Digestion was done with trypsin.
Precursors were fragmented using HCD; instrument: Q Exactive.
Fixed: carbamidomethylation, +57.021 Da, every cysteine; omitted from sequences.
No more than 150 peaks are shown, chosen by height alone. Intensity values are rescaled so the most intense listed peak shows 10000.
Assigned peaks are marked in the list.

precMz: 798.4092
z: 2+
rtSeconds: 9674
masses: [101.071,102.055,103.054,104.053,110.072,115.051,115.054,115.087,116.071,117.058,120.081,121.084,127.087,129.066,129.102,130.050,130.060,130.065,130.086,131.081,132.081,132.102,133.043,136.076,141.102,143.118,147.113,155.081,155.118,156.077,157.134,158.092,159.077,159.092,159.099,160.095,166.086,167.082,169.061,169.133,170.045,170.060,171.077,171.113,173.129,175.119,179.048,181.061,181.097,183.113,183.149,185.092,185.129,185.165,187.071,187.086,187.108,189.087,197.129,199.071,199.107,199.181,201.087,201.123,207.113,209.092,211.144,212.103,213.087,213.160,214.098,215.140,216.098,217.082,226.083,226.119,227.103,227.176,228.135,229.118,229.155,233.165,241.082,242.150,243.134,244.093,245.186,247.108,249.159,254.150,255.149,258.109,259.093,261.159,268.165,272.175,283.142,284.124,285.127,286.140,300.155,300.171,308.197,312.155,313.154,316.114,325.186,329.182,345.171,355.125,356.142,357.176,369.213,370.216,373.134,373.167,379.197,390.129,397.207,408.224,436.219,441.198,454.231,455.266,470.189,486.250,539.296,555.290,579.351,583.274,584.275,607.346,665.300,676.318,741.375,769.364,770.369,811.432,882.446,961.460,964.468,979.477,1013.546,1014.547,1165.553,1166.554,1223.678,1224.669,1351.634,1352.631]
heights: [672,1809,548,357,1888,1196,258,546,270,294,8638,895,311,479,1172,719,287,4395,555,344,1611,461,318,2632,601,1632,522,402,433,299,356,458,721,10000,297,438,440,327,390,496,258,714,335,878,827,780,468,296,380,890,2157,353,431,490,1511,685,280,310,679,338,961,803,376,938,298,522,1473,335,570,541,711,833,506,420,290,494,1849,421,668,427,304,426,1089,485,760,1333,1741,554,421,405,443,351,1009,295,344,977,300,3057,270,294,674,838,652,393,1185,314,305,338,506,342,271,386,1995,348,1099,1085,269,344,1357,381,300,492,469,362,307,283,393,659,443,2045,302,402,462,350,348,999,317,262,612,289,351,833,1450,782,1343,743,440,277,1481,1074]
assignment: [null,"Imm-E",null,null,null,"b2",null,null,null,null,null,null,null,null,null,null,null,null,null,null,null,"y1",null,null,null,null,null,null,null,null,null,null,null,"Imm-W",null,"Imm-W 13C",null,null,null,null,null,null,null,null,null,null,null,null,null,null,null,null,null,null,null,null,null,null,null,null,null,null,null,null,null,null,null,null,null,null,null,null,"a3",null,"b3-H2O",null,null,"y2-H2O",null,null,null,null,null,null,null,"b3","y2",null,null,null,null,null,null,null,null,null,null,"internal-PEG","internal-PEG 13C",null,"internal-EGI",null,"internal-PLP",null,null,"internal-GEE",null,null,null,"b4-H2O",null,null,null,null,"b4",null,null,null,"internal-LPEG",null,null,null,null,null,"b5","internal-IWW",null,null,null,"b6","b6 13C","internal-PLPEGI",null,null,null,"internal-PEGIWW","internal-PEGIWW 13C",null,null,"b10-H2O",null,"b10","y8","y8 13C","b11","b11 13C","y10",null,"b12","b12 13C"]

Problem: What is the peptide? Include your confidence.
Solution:
1. GGEEPLPEGIWWLL (secure, 99%)

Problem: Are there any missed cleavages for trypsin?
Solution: No, none.